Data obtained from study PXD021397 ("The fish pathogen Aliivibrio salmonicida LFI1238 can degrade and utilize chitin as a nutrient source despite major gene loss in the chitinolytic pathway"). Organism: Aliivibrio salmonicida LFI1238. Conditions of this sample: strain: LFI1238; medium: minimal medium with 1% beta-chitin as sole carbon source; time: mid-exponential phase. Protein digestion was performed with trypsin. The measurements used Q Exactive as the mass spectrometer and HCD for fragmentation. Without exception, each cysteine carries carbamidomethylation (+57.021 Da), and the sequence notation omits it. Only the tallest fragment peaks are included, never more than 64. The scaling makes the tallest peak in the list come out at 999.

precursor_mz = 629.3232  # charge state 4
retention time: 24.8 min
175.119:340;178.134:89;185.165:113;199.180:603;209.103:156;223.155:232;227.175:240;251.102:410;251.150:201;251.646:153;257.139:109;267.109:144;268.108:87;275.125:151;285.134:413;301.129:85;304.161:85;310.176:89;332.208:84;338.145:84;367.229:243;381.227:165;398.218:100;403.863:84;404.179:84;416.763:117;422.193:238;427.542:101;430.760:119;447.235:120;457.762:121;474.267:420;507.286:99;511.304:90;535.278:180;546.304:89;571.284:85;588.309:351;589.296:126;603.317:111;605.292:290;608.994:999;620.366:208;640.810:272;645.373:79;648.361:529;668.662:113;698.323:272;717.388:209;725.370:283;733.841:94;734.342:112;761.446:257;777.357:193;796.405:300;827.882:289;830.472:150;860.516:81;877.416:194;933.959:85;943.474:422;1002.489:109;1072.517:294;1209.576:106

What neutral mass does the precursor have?
Applying (m/z − 1.00728) × 4 yields 2513.264 Da.

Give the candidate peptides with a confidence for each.
LLFHHIVTSAN[Deamidated]AHEFAHNGIER
Est. probability: 99%

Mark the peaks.
175.119 y1, 199.180 a2, 209.103 internal AH, 223.155 internal HI-CO, 227.175 b2, 251.150 internal HI, 257.139 internal FH-CO, 267.109 internal HE, 275.125 internal HH, 285.134 internal FH, 304.161 y2, 338.145 internal AHE, 381.227 b6++, 398.218 internal LFH, 403.863 y10+++, 422.193 internal FHH, 427.542 y11+++, 430.760 b7++, 474.267 y4, 511.304 b4, 535.278 internal LFHH, 571.284 y5-NH3, 588.309 y5, 605.292 y10++, 620.366 a5, 640.810 y11++, 648.361 b5, 668.662 y18+++, 698.323 y12++, 725.370 y6, 733.841 y13++, 734.342 y13++ isotope, 761.446 b6, 777.357 y14++, 796.405 y7, 827.882 y15++, 860.516 b7, 877.416 y16++, 933.959 y17++, 943.474 y8, 1002.489 y18++, 1072.517 y9, 1209.576 y10